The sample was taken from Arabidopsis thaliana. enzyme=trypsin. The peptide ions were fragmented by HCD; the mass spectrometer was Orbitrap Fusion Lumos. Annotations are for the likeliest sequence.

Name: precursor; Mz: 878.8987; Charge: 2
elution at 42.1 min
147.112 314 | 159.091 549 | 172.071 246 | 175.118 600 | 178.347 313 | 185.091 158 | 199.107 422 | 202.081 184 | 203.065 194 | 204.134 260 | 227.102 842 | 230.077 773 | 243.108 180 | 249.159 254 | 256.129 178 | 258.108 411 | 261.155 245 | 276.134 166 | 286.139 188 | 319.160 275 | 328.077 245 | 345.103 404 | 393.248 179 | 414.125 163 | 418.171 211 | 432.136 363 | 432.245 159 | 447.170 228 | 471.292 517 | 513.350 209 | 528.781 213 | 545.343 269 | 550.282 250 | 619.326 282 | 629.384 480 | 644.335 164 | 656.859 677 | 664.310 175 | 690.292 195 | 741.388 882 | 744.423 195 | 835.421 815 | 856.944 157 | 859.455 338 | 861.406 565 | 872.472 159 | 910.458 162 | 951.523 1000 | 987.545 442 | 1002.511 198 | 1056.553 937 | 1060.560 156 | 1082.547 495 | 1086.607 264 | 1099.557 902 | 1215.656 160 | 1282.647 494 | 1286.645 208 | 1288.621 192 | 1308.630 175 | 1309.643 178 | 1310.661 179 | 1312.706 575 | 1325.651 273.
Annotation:
m/z 147.11: y1
m/z 393.25: y3
m/z 1002.51: y8
m/z 1099.56: y9
m/z 550.28: y9 2+
m/z 1325.65: y11
m/z 230.08: b2
m/z 345.10: b3
m/z 432.14: b4
m/z 1308.63: y11-NH3
m/z 328.08: b3-NH3
m/z 414.13: b4-H2O
m/z 202.08: a2
m/z 1309.64: y11-NH3 13C
Sequences that fit:
1. NDDSPEPSGYMK(carb)FVK (fairly confident)
PTMs: carbamylation on K12 | Calculated mass: 1755.7774 Da | Bond coverage: 7 of 14 | Observed mass: 1755.783 Da